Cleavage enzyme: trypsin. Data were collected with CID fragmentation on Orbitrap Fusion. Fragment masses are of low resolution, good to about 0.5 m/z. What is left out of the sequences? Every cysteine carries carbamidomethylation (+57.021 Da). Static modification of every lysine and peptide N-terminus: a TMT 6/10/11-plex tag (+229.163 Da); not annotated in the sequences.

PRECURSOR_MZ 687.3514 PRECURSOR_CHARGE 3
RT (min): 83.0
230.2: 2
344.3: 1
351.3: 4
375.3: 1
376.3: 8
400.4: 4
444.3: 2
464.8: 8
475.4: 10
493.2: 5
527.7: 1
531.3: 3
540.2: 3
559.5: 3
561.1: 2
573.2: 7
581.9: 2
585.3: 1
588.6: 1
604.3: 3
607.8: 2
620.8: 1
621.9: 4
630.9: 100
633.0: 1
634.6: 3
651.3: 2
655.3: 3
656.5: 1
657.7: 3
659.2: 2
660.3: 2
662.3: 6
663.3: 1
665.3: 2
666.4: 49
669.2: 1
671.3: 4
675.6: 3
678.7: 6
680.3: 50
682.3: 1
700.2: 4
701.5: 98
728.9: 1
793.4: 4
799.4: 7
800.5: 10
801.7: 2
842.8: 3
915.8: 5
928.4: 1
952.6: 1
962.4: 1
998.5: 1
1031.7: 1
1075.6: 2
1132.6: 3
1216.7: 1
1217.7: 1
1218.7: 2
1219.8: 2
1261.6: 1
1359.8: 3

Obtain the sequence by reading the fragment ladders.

With m/z 687.3514 and charge 3+, the precursor has a neutral mass of 2059.032 Da.

y ions: C-terminus first, starting mass water plus a proton (19.018):
y1 376.3: +357.3 = K(+229.16)
y2 475.4: +99.1 = V
y3 604.3: +128.9 = E
y4 701.5: +97.2 = P
y5 800.5: +99.0 = V
y6 915.8: +115.3 = D
y7 1075.6: +159.8 = C(+57.02)
y8 1132.6: +57.0 = G
Step from the last y ion to MH+: 927.4 = residues not identified by this step

b-ion ladder, read starting at the N-terminus, from a single proton (1.007):
b? 531.3: +530.3 = maybe D + W, after taking off the terminal +229.16; order not shown
b? 662.3: +131.0 = M
b? 799.4: +137.1 = H
b? 1359.8: +560.4 = residues not identified by this step

The complement of y 1132.6 lies 129.0 from b 799.4: E

Partial sequence: {530.3}MHEGCDVPEVK.

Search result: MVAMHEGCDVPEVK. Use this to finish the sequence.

530.3 Da is [+229.1629]-MVA, whose residues add up to 530.309.
The peptide's calculated mass is 2059.031 Da.

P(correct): 99%
Peak identities: {"y4 2+": 351.3, "y1": 376.3, "b5 2+": 400.4, "b6 2+": 464.8, "y2": 475.4, "b7 2+": 493.2, "b3": 531.3, "b8 2+": 573.2, "y3": 604.3, "b9-H2O 2+": 621.9, "b9 2+": 630.9, "b4": 662.3, "b4 isotope": 663.3, "b10-H2O 2+": 671.3, "b10 2+": 680.3, "y10 2+": 700.2, "y4": 701.5, "b12 2+": 793.4, "b5": 799.4, "y5": 800.5, "b13 2+": 842.8, "y6": 915.8, "y7": 1075.6, "y8": 1132.6, "b10": 1359.8}